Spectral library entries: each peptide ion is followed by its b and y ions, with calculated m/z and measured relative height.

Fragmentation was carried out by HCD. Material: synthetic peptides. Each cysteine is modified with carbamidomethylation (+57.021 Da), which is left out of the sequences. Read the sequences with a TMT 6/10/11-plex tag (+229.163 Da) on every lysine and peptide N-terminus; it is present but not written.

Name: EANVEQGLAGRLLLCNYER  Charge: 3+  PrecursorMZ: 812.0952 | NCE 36
175.119	100	y1
304.162	5	y2
359.213	38	b1
430.250	12	b2
467.225	5	y3
544.293	47	b3
581.268	9	y4
643.361	47	b4
647.340	6	y10²⁺
677.867	23	b11²⁺
682.859	5	y11²⁺
734.409	14	b12²⁺
741.298	20	y5
767.912	8	y13²⁺
772.404	59	b5
790.952	24	b13²⁺
831.941	50	y14²⁺
847.494	24	b14²⁺
854.383	24	y6
896.462	11	y15²⁺
900.462	15	b6
927.509	14	b15²⁺
945.996	8	y16²⁺
957.484	45	b7
967.467	26	y7
984.530	35	b16²⁺
1003.018	18	y17²⁺
1038.536	53	y18²⁺
1066.062	9	b17²⁺
1070.568	12	b8
1080.551	38	y8
1130.583	47	b18²⁺
1198.627	5	b10

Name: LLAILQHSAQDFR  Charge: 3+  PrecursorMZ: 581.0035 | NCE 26
175.119	2	y1
322.187	67	y2
343.254	1	b1
430.704	17	y7²⁺
437.214	1	y3
456.338	1	b2
494.733	3	y8²⁺
509.834	16	b7²⁺
527.375	8	b3
551.275	3	y9²⁺
553.350	14	b8²⁺
565.273	3	y4
588.869	4	b9²⁺
636.310	10	y5
640.460	22	b4
652.898	3	b10²⁺
699.878	1	y12²⁺
710.411	100	b11²⁺
723.342	25	y6
753.544	14	b5
783.946	2	b12²⁺
860.401	19	y7
881.602	19	b6
988.460	5	y8

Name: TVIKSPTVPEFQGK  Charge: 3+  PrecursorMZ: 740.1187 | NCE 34
331.218	15	b1
354.716	3	y4²⁺
376.276	11	y1
430.286	14	b2
433.297	39	y2
450.818	21	b4²⁺
467.763	31	y6²⁺
494.334	35	b5²⁺
517.298	2	y7²⁺
542.860	1	b6²⁺
543.370	11	b3
561.356	22	y3
593.384	100	b7²⁺
616.348	1	y9²⁺
642.918	95	b8²⁺
691.445	1	b9²⁺
708.424	28	y4
755.966	15	b10²⁺
829.500	5	b11²⁺
837.467	8	y5
838.493	7	y11²⁺
893.529	3	b12²⁺
895.035	4	y12²⁺
900.628	4	b4
922.040	1	b13²⁺
934.520	72	y6
944.569	4	y13²⁺
987.660	4	b5
1033.588	7	y7
1185.761	3	b7
1231.688	5	y9
1284.829	5	b8
1318.720	2	y10

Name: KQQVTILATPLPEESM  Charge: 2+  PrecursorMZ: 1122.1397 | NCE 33
150.058	9	y1
237.090	6	y2
366.133	7	y3
587.428	15	b1
592.228	100	y5
670.937	47	b8²⁺
705.312	6	y6
715.487	7	b2
721.461	34	b9²⁺
802.365	15	y7
843.545	11	b3
903.413	6	y8
942.614	15	b4
1043.661	17	b5
1156.745	25	b6
1269.829	23	b7
1340.867	20	b8
1441.914	15	b9

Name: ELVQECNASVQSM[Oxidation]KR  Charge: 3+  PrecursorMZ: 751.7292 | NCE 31
175.119	50	y1
359.213	50	b1
472.297	50	b2
571.365	100	b3
699.424	50	b4
828.466	50	b5

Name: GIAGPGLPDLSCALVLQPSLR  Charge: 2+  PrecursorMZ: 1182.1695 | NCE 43
175.119	30	y1
287.192	100	b1
288.203	13	y2
400.276	86	b2
471.313	62	b3
472.288	34	y4
528.334	57	b4
600.346	7	y5
625.387	5	b5
682.409	58	b6
713.430	11	y6
795.493	48	b7
812.499	8	y7
925.583	6	y8
996.620	7	y9
1007.572	14	b9
1156.651	5	y10
1243.683	8	y11
1356.767	24	y12
1568.846	12	y14

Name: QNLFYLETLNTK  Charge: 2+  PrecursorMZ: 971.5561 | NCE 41
358.229	62	b1
376.276	37	y1
472.272	100	b2
477.323	31	y2
585.356	69	b3
591.366	30	y3
704.450	32	y4
732.424	66	b4
805.498	16	y5
895.488	36	b5
934.541	11	y6
1008.572	13	b6
1047.625	8	y7
1137.614	12	b7
1210.688	6	y8
1238.662	5	b8
1357.756	2	y9

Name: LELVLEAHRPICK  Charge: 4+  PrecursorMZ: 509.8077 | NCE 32
343.254	3	b1
347.206	8	y6³⁺
370.885	10	y7³⁺
373.725	2	y4²⁺
376.276	3	y1
413.899	3	y8³⁺
451.594	18	y9³⁺
451.776	10	y5²⁺
472.297	30	b2
484.617	2	y10³⁺
520.305	41	y6²⁺
536.306	4	y2
555.824	62	y7²⁺
567.840	2	b8²⁺
585.381	66	b3
620.345	100	y8²⁺
645.890	1	b9²⁺
676.887	78	y9²⁺
684.449	60	b4
726.421	8	y10²⁺
746.443	7	y4
797.533	13	b5
926.576	4	b6
997.613	2	b7

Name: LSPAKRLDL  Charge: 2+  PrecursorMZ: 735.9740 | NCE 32
343.254	12	b1
430.286	8	b2
516.314	1	y4
521.335	3	y7²⁺
556.371	5	b6²⁺
564.851	3	y8²⁺
612.913	3	b7²⁺
670.427	100	b8²⁺
1041.662	7	y7
1128.694	10	y8

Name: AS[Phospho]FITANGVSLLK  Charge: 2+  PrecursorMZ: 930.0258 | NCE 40
301.207	54	b1
376.276	100	y1
468.206	9	b2
489.360	40	y2
602.444	12	y3
615.274	2	b3
689.476	43	y4
728.358	7	b4
788.544	6	y5
845.566	22	y6
959.609	13	y7
1014.486	2	b7
1030.646	14	y8
1071.507	3	b8
1131.693	18	y9
1244.778	7	y10
1391.846	3	y11